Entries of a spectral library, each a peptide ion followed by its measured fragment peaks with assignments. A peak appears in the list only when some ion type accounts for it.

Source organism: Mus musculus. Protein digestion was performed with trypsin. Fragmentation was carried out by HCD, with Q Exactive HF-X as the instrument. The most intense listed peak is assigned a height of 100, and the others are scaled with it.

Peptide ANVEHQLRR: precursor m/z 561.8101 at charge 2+
m/z = 84.0449 I = 2 ann = imm E-18 / m/z = 86.0968 I = 4 ann = imm L/I / m/z = 110.0718 I = 36 ann = imm H
m/z = 112.0874 I = 19 ann = imm R-17 / m/z = 175.1195 I = 100 ann = y1 / m/z = 186.0876 I = 48 ann = b2
m/z = 285.1552 I = 12 ann = b3 / m/z = 346.7007 I = 9 ann = y5-17^2 / m/z = 355.2148 I = 47 ann = y5^2
m/z = 419.7336 I = 6 ann = y6^2 / m/z = 469.2711 I = 10 ann = y7^2 / m/z = 553.2983 I = 76 ann = precursor-17^2
m/z = 679.3121 I = 5 ann = b6 / m/z = 692.3970 I = 12 ann = y5-17 / m/z = 709.4175 I = 4 ann = y5
m/z = 792.3947 I = 4 ann = b7 / m/z = 821.4420 I = 9 ann = y6-17 / m/z = 920.5040 I = 7 ann = y7-17
m/z = 948.5001 I = 16 ann = b8
Confidence: 99%

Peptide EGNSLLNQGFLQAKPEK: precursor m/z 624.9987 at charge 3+
m/z = 129.1023 I = 79 ann = y1-18 / m/z = 147.1128 I = 41 ann = y1 / m/z = 169.0608 I = 33 ann = b2-18
m/z = 173.1286 I = 44 ann = int SL-28 / m/z = 200.1395 I = 16 ann = int AK / m/z = 201.1234 I = 40 ann = int SL
m/z = 227.1028 I = 19 ann = int PE / m/z = 228.1342 I = 23 ann = int LN / m/z = 243.1087 I = 21 ann = int NQ
m/z = 283.1035 I = 43 ann = b3-18 / m/z = 370.1354 I = 55 ann = b4-18 / m/z = 373.2080 I = 100 ann = y3
m/z = 501.3032 I = 19 ann = y4 / m/z = 509.2884 I = 15 ann = y9^2 / m/z = 564.8079 I = 21 ann = y10-17^2
m/z = 572.3423 I = 25 ann = y5 / m/z = 630.3405 I = 39 ann = y11^2 / m/z = 700.3995 I = 26 ann = y6
m/z = 813.4838 I = 33 ann = y7 / m/z = 960.5518 I = 12 ann = y8 / m/z = 1017.5724 I = 46 ann = y9
m/z = 1128.6022 I = 7 ann = y10-17 / m/z = 1145.6382 I = 10 ann = y10 / m/z = 1242.6401 I = 2 ann = y11-17
m/z = 1259.6700 I = 8 ann = y11
Confidence: 99%

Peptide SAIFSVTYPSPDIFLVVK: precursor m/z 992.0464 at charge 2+
m/z = 147.1130 I = 5 ann = y1 / m/z = 159.0764 I = 7 ann = b2 / m/z = 185.0925 I = 5 ann = int PS
m/z = 235.1079 I = 5 ann = int FS / m/z = 246.1815 I = 6 ann = y2 / m/z = 261.1595 I = 5 ann = int IF
m/z = 272.1603 I = 32 ann = b3 / m/z = 345.2513 I = 6 ann = y3 / m/z = 397.1728 I = 6 ann = int PSPD
m/z = 419.2279 I = 10 ann = b4 / m/z = 458.3335 I = 6 ann = y4 / m/z = 488.2526 I = 10 ann = b5-18
m/z = 506.2606 I = 6 ann = b5 / m/z = 510.2564 I = 10 ann = int PSPDI / m/z = 586.3260 I = 7 ann = int PDIFL
m/z = 587.3240 I = 11 ann = b6-18 / m/z = 605.4024 I = 7 ann = y5 / m/z = 657.3198 I = 9 ann = int PSPDIF
m/z = 688.3654 I = 7 ann = b7-18 / m/z = 706.3695 I = 6 ann = b7 / m/z = 930.5673 I = 11 ann = y8
m/z = 1114.6503 I = 100 ann = y10 / m/z = 1277.7168 I = 20 ann = y11 / m/z = 1378.7705 I = 32 ann = y12
Confidence: 99%

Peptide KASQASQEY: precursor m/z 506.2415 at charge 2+
m/z = 84.0451 I = 24 ann = imm E-18 / m/z = 84.0815 I = 37 ann = imm K-17 / m/z = 101.0716 I = 17 ann = imm Q
m/z = 102.0555 I = 33 ann = imm E / m/z = 136.0759 I = 61 ann = imm Y / m/z = 182.0814 I = 100 ann = y1
m/z = 287.1334 I = 7 ann = int ASQ / m/z = 293.1134 I = 44 ann = y2-18 / m/z = 311.1228 I = 4 ann = y2
m/z = 345.1404 I = 4 ann = int SQE / m/z = 398.1991 I = 5 ann = b4-17 / m/z = 486.2683 I = 16 ann = b5
m/z = 555.2897 I = 10 ann = b6-18 / m/z = 573.3029 I = 12 ann = b6 / m/z = 683.3433 I = 5 ann = b7-18
m/z = 684.3331 I = 5 ann = b7-17 / m/z = 701.3599 I = 18 ann = b7 / m/z = 813.3685 I = 7 ann = b8-17
m/z = 830.4042 I = 17 ann = b8
Confidence: 99%